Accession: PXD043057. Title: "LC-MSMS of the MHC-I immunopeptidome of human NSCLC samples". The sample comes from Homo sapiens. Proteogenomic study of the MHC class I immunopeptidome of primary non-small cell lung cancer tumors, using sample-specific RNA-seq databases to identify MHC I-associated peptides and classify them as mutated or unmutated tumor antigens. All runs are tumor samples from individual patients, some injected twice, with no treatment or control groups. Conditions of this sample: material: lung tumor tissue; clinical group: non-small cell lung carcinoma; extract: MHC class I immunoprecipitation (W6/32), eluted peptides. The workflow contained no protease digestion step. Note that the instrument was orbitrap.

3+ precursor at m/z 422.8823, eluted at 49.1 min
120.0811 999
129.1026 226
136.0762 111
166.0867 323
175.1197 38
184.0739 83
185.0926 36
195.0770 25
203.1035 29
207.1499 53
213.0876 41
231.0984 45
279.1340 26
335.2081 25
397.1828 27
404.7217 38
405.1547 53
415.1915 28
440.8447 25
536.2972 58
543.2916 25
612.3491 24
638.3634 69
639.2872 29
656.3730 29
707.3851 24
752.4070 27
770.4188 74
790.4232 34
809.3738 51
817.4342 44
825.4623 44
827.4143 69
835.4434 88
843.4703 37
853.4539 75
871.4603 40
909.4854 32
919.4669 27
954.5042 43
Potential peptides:
1. EERKLNTETF [almost certain, 99%]
Modifications: none; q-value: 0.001; Organism: Homo sapiens; Measured neutral mass: 1265.625 Da; Stretches of unproven order: E1-R3, E8-T9
Peaks accounted for: 166.0867 y1, 415.1915 b3, 543.2916 b4, 656.3730 b5, 770.4188 b6, 871.4603 b7, 397.1828 b3-H2O, 638.3634 b5-H2O, 752.4070 b6-H2O, 853.4539 b7-H2O, 231.0984 a2, 843.4703 a7, 120.0811 imm(F)